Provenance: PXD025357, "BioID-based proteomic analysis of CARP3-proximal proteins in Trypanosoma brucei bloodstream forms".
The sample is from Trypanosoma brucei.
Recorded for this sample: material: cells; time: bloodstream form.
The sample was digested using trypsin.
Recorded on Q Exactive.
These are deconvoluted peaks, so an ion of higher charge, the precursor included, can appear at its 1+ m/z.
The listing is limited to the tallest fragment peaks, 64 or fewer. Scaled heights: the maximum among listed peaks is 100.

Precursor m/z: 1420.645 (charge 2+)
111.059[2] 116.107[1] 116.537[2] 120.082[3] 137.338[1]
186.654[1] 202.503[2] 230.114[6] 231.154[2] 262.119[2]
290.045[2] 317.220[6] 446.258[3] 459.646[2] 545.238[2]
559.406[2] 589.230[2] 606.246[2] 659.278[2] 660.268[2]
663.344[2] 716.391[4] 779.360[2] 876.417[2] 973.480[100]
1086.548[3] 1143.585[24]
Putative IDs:
#1 SAAFNDAFDADVC[+57.0215]EALGLPC[+57.0215]GNVEGIK: high, 90%
Mods: carbamidomethylation on C13 and carbamidomethylation on C20; Elemental formula: C121H186N32O43S2; Order not shown by the fragments: S1-A3, F4-D6, A7-L16, G21-V23, G25-K27
Peak assignments: 120.082 -> Imm-F; 230.114 -> b3; 262.119 -> internal-FN; 317.220 -> y3; 446.258 -> y4; 589.230 -> b6-NH3; 606.246 -> b6; 659.278 -> b7-H2O; 660.268 -> b7-NH3; 716.391 -> y7; 876.417 -> y8; 973.480 -> y9; 1086.548 -> y10; 1143.585 -> y11